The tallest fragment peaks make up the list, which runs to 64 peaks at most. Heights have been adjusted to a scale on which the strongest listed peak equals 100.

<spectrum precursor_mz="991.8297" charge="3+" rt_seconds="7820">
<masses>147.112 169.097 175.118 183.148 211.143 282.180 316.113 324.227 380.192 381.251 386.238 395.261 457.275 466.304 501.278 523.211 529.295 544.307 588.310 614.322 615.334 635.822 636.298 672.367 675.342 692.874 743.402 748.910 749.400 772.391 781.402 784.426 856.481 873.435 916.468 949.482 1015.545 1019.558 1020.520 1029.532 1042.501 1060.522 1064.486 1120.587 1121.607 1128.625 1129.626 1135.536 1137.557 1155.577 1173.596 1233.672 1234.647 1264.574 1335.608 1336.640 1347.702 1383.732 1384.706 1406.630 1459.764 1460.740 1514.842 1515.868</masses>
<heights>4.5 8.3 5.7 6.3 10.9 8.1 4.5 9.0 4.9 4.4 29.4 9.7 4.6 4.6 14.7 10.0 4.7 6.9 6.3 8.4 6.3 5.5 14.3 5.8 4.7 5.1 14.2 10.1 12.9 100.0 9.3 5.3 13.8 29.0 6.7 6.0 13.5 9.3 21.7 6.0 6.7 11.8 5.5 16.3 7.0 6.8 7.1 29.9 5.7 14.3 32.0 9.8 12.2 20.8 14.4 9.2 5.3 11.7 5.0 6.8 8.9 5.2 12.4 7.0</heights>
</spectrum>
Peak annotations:
- 175.118: y1 +R
- 501.278: y5
- 588.310: y6 +S
- 675.342: y7 +S
- 772.391: y8 +P
- 873.435: y9 +T
- 1020.520: y10 +F
- 1135.536: y11 +D
- 1264.574: y12 +E
- 1335.608: y13 +A
- 1406.630: y14 +A
- 529.295: b6
- 1060.522: b11
- 1173.596: b12 +L
- 1383.732: b14 +PL
- 1042.501: b11-H2O
- 1155.577: b12-H2O
- 169.097: int(PA)
- 183.148: int(LP-CO)
- 211.143: int(LP)
- 316.113: int(AED)
- 324.227: int(LLP)
- 395.261: int(PLLA)
- 466.304: int(PLLAA)
Candidate: TGSLGLSSEDLLPLLAAAEDFTPSSPASAR
Certainty: fairly high
Alternatives: n/a
Molecular formula: C129H209N33O47 | Calculated mass: 2972.4979 Da | Bonds covered: 15 of 29 | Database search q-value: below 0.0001
Probably mixed in: VPALVTDYGVLTETPAILTYIAQSAPAAK/3 at m/z 991.88, with y1 147.112, b4 381.251, y4 386.238, y5 457.275, y6 544.307, y7 672.367, y8 743.402, y9 856.481, b9 916.468, b10 1015.545, b11 1128.625, y12 1233.672, b14 1459.764

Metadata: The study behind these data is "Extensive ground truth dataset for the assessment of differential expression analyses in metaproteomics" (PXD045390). Proteins were digested with trypsin. The measurements used Orbitrap Exploris 480 as the mass spectrometer and HCD for fragmentation.